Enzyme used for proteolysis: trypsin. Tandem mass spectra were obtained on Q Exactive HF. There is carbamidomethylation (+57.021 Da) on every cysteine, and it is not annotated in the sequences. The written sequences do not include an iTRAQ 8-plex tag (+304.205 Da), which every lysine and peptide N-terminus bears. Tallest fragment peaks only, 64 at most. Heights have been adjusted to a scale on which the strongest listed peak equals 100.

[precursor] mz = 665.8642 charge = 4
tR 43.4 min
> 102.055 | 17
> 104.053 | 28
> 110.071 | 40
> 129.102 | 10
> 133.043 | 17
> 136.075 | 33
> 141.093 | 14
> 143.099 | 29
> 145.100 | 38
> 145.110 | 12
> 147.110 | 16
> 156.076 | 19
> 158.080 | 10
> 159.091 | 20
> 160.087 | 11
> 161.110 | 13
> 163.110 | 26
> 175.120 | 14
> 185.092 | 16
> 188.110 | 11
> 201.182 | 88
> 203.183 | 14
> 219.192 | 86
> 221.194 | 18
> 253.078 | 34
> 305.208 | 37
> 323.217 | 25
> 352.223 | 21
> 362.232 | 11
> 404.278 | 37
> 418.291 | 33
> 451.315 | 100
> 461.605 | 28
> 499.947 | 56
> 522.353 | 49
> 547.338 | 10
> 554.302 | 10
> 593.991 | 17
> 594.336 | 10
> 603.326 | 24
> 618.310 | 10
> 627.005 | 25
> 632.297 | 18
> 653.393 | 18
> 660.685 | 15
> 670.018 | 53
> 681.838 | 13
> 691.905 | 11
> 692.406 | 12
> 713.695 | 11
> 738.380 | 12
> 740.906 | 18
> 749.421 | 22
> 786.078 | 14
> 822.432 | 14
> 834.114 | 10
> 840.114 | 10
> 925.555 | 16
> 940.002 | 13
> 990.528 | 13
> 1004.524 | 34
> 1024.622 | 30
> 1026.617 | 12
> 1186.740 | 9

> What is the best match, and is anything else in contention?
LERPTLRPDDYFAEMAK, 0.99

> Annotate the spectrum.
y1 451.315; b10^3 499.947; b14^3 670.018; y2 522.353; b14^2 1004.524; imm Y 136.075; b1 418.291; b9^3 461.605; imm M 104.053; b13^3 627.005; b12^3 603.326; b10^2 749.421; b3^2 352.223; y3 653.393; b10-17^2 740.906; imm E 102.055; b11-17^2 822.432; b13^2 940.002; b9^2 13C 692.406; b9^2 691.905; b15^3 713.695; b2 547.338; b11^3 554.302

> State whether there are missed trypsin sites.
The peptide contains none.

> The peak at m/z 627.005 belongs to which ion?
The annotation at m/z 627.005 is b13^3, which stands for the first 13 residues (LERPTLRPDDYFA), charge 3+.

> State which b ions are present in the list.
b1, b2, b3, b9, b10, b11, b12, b13, b14 and b15.

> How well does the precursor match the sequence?
A theoretical m/z of 665.8636 puts the error at +0.9 ppm.